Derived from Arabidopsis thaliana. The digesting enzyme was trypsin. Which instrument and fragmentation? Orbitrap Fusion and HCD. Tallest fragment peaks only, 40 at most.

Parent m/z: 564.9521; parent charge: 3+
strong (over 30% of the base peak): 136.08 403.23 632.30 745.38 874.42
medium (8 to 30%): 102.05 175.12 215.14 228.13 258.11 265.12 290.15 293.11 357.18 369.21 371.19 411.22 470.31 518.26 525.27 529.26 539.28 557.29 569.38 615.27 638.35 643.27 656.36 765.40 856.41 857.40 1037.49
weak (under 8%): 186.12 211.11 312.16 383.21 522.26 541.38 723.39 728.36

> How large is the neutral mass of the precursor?
With 1.00728 as the proton mass, (m/z − 1.00728) × 3 = 1691.834 Da.

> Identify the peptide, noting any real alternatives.
VQELSVYEINDLDR
Confidence: very high

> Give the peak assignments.
102.05 (imm. E); 136.08 (imm. Y); 175.12 (y1); 211.11 (b2-17); 228.13 (b2); 258.11 (QE internal); 265.12 (YE-28 internal); 290.15 (y2); 293.11 (YE internal); 357.18 (b3); 371.19 (QEL internal); 403.23 (y3); 518.26 (y4); 539.28 (b5-18); 557.29 (b5); 615.27 (y5-17); 632.30 (y5); 638.35 (b6-18); 656.36 (b6); 728.36 (y6-17); 745.38 (y6); 856.41 (y7-18); 857.40 (y7-17); 874.42 (y7); 1037.49 (y8)

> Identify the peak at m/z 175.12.
Assignment for m/z 175.12: y1, i.e. the last residue (R), charge 1+.

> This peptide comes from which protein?
Allene oxide cyclase 1, chloroplastic (AOC1, Q9LS03), residues 82 to 95; number of other genes with the same peptide: 1.